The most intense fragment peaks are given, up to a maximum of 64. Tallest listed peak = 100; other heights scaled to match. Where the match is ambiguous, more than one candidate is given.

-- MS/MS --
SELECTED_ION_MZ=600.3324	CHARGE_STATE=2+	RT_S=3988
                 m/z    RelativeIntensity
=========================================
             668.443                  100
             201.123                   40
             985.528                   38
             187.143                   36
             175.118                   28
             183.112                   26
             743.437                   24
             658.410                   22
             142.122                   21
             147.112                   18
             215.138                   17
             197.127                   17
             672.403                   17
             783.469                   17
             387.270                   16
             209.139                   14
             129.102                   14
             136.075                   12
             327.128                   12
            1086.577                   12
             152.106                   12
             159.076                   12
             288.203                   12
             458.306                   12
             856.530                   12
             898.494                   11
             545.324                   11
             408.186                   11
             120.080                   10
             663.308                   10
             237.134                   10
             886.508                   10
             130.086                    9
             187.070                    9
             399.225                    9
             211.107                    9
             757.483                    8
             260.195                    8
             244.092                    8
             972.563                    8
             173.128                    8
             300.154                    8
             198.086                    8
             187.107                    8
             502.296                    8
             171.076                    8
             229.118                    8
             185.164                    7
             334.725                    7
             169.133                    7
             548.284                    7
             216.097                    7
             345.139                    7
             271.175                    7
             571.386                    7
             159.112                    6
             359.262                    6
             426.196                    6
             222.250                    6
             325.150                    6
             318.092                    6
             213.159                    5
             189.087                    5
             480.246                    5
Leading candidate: LTSDDPLAVLR 99%
Chemical formula: C52H90N14O18; Calculated monoisotopic mass: 1198.6558 Da; Precursor mass error: -4.6 ppm; Intensity explained: 39%; Cleavages seen: 10 of 10; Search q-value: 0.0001; Taxon: Mus musculus; Measured neutral mass: 1198.650 Da; Stretches of unproven order: none
Ions assigned: 175.118 y1 | 187.143 a2 | 197.127 b2-18 | 215.138 b2 | 271.175 y2-17 | 288.203 y2 | 318.092 internal SDD | 334.725 y6^2+ | 387.270 y3 | 458.306 y4 | 571.386 y5 | 668.443 y6 | 783.469 y7 | 898.494 y8 | 985.528 y9 | 1086.577 y10

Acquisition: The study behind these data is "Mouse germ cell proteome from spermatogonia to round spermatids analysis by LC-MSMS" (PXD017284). Organism: Mus musculus. Sample details: material: male germ cells; fraction: fraction 2. Digestion: trypsin. Spectra were acquired by HCD fragmentation; the instrument was Q Exactive HF.